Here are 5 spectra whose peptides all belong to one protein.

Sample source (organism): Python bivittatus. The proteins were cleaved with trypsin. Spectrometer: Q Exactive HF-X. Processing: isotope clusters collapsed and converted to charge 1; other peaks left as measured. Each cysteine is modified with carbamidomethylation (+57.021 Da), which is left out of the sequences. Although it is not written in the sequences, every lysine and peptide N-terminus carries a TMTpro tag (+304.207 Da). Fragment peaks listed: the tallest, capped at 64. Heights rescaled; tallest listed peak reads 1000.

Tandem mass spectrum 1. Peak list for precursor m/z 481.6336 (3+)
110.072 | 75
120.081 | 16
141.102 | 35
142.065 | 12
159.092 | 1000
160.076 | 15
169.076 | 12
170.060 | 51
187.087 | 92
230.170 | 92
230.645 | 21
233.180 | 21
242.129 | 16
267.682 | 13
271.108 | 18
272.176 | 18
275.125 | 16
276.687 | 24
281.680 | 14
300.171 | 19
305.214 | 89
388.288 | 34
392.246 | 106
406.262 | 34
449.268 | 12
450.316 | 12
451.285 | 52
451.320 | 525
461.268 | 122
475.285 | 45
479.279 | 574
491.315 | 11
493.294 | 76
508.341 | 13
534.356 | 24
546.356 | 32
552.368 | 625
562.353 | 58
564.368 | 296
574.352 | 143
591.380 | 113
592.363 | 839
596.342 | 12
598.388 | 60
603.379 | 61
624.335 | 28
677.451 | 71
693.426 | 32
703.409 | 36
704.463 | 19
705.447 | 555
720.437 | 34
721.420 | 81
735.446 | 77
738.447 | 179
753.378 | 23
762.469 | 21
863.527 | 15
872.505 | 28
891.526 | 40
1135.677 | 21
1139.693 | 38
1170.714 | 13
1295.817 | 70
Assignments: 451.320 [y1] | 552.368 [y2] | 276.687 [y2++] | 738.447 [y3] | 392.246 [b1] | 479.279 [b2] | 592.363 [b3] | 705.447 [b4] | 891.526 [b5] | 534.356 [y2-H2O] | 267.682 [y2-H2O++] | 720.437 [y3-H2O] | 721.420 [y3-NH3] | 461.268 [b2-H2O] | 574.352 [b3-H2O] | 451.285 [a2] | 564.368 [a3] | 677.451 [a4] | 863.527 [a5] | 272.176 [internal-LW-CO] | 300.171 [internal-LW] | 159.092 [Imm-W] | 305.214 [intact tag]
Top candidate: SSILWTK
ID confidence: high
Also possible: none close

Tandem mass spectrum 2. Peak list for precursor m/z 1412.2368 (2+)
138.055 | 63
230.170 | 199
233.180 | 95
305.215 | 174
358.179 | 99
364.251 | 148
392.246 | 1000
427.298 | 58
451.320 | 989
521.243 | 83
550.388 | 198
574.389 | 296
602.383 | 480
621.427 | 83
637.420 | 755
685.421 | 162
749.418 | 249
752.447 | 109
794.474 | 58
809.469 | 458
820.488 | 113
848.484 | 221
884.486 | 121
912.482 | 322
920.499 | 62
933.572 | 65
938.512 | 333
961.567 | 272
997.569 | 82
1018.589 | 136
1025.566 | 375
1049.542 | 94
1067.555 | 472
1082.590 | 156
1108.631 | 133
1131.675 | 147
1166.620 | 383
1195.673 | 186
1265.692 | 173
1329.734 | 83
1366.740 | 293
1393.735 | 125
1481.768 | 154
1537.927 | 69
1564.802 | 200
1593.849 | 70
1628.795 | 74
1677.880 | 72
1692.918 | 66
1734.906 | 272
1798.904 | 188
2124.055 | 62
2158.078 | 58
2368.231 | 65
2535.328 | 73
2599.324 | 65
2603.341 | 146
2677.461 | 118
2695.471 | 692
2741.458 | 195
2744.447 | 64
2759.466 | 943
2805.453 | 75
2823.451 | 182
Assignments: 451.320 [y1] | 550.388 [y2] | 637.420 [y3] | 752.447 [y4] | 809.469 [y5] | 938.512 [y6] | 1067.555 [y7] | 1166.620 [y8] | 1265.692 [y9] | 1366.740 [y10] | 1481.768 [y11] | 1628.795 [y12] | 1798.904 [y14] | 392.246 [b1] | 602.383 [b3] | 749.418 [b4] | 912.482 [b5] | 1025.566 [b6] | 1082.590 [b7] | 1195.673 [b8] | 920.499 [y6-H2O] | 1049.542 [y7-H2O] | 1564.802 [y12-CH4SO] | 1677.880 [y13-CH4SO] | 1734.906 [y14-CH4SO] | 2158.078 [y17-CH4SO] | 2368.231 [y19-CH4SO] | 685.421 [b4-CH4SO] | 848.484 [b5-CH4SO] | 961.567 [b6-CH4SO] | 1018.589 [b7-CH4SO] | 1131.675 [b8-CH4SO] | 1393.735 [b10-CH4SO] | 1593.849 [b12-CH4SO] | 1692.918 [b13-CH4SO] | 364.251 [a1] | 574.389 [a3] | 884.486 [a5] | 997.569 [a6] | 2823.451 [parent] | 358.179 [internal-PIM[Oxidation]] | 521.243 [internal-PIM[Oxidation]Y] | 305.215 [intact tag]
Top candidate: SPIM[Oxidation]YLGLM[Oxidation]DTVVEEGDSVK
ID confidence: high
Also possible: none close

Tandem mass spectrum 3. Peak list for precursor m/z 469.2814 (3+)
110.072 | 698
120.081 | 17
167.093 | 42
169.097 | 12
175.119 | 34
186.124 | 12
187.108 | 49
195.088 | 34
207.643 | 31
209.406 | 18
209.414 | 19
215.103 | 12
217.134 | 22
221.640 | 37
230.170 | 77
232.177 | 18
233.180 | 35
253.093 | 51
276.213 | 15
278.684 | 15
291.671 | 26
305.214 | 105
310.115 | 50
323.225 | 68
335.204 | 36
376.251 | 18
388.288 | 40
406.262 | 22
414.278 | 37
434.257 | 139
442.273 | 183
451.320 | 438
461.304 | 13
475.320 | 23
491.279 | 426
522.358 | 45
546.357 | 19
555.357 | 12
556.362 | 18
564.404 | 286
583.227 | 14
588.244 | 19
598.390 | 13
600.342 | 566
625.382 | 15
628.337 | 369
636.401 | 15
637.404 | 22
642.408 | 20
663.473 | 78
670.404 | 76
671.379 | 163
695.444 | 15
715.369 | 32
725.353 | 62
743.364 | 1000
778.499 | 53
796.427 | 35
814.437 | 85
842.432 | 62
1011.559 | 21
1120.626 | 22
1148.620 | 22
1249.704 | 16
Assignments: 451.320 [y1] | 564.404 [y2] | 663.473 [y3] | 778.499 [y4] | 434.257 [b1] | 491.279 [b2] | 628.337 [b3] | 743.364 [b4] | 842.432 [b5] | 725.353 [b4-H2O] | 406.262 [a1] | 600.342 [a3] | 715.369 [a4] | 814.437 [a5] | 167.093 [internal-GH-CO] | 187.108 [internal-DV-CO] | 195.088 [internal-GH] | 215.103 [internal-DV] | 253.093 [internal-HD] | 310.115 [internal-GHD] | 110.072 [Imm-H] | 305.214 [intact tag]
Top candidate: EGHDVLK
ID confidence: high
Also possible: none close

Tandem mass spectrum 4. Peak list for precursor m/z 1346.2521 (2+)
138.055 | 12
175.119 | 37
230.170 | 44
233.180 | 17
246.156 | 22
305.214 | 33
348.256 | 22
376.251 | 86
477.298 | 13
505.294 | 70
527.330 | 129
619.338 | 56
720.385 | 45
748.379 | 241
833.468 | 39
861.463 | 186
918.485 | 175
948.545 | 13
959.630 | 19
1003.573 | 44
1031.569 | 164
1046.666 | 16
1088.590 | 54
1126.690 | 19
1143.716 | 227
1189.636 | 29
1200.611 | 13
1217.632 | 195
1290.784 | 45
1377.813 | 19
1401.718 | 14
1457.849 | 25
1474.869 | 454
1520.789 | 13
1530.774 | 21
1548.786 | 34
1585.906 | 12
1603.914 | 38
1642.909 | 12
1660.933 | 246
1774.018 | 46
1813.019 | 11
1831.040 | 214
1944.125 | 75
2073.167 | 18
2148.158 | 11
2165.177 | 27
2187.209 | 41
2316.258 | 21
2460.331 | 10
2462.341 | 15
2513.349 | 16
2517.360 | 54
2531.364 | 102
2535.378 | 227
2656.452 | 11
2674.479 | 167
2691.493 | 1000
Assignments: 175.119 [y1] | 246.156 [y2] | 527.330 [y5] | 959.630 [y6] | 1046.666 [y7] | 1143.716 [y8] | 1290.784 [y9] | 1377.813 [y10] | 1474.869 [y11] | 1603.914 [y12] | 1660.933 [y13] | 1774.018 [y14] | 1831.040 [y15] | 1944.125 [y16] | 2073.167 [y17] | 2187.209 [y18] | 2316.258 [y19] | 376.251 [b1] | 505.294 [b2] | 619.338 [b3] | 748.379 [b4] | 861.463 [b5] | 918.485 [b6] | 1031.569 [b7] | 1088.590 [b8] | 1217.632 [b9] | 1401.718 [b11] | 1548.786 [b12] | 2165.177 [b15] | 1126.690 [y8-NH3] | 1457.849 [y11-NH3] | 1585.906 [y12-H2O] | 1642.909 [y13-H2O] | 1813.019 [y15-H2O] | 1200.611 [b9-NH3] | 1530.774 [b12-H2O] | 2148.158 [b15-NH3] | 348.256 [a1] | 477.298 [a2] | 720.385 [a4] | 833.468 [a5] | 1003.573 [a7] | 1189.636 [a9] | 1520.789 [a12] | 2691.493 [parent] | 948.545 [internal-PSFPSK] | 305.214 [intact tag]
Top candidate: AENEIGIGEPSFPSKPAIAR
ID confidence: high
Also possible: none close

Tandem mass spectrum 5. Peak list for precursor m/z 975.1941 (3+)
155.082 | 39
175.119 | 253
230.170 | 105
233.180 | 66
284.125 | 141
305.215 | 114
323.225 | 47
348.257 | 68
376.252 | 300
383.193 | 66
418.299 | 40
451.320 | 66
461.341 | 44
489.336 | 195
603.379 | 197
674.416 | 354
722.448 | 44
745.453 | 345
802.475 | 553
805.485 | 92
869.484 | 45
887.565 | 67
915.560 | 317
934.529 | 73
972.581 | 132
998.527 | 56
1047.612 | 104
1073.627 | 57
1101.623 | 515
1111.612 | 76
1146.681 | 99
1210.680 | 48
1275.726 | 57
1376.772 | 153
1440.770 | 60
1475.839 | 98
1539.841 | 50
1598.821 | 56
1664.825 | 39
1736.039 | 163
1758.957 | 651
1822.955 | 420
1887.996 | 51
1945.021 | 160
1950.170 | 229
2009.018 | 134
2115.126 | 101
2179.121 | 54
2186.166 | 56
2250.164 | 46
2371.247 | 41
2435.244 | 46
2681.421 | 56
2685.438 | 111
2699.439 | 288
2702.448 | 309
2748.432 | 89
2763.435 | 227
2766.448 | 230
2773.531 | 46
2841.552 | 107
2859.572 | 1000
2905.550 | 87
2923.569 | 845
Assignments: 175.119 [y1] | 722.448 [y3] | 869.484 [y4] | 998.527 [y5] | 1111.612 [y6] | 1210.680 [y7] | 1440.770 [y9] | 1539.841 [y10] | 1822.955 [y13] | 2009.018 [y15] | 2179.121 [y17] | 2250.164 [y18] | 2435.244 [y20] | 376.252 [b1] | 489.336 [b2] | 603.379 [b3] | 674.416 [b4] | 745.453 [b5] | 802.475 [b6] | 915.560 [b7] | 972.581 [b8] | 1101.623 [b9] | 805.485 [y4-CH4SO] | 934.529 [y5-CH4SO] | 1047.612 [y6-CH4SO] | 1146.681 [y7-CH4SO] | 1275.726 [y8-CH4SO] | 1376.772 [y9-CH4SO] | 1475.839 [y10-CH4SO] | 1758.957 [y13-CH4SO] | 1887.996 [y14-CH4SO] | 1945.021 [y15-CH4SO] | 2115.126 [y17-CH4SO] | 2186.166 [y18-CH4SO] | 2371.247 [y20-CH4SO] | 2685.438 [b21-CH4SO] | 348.257 [a1] | 461.341 [a2] | 887.565 [a7] | 1073.627 [a9] | 2923.569 [parent] | 155.082 [internal-PG] | 284.125 [internal-GEP] | 383.193 [internal-PGEV] | 305.215 [intact tag]
Top candidate: AINAAGIGEPGEVTEVIEM[Oxidation]KDR
ID confidence: high
Also possible: none close

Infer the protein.
Titin (TTN, A0A9F5I8Y1).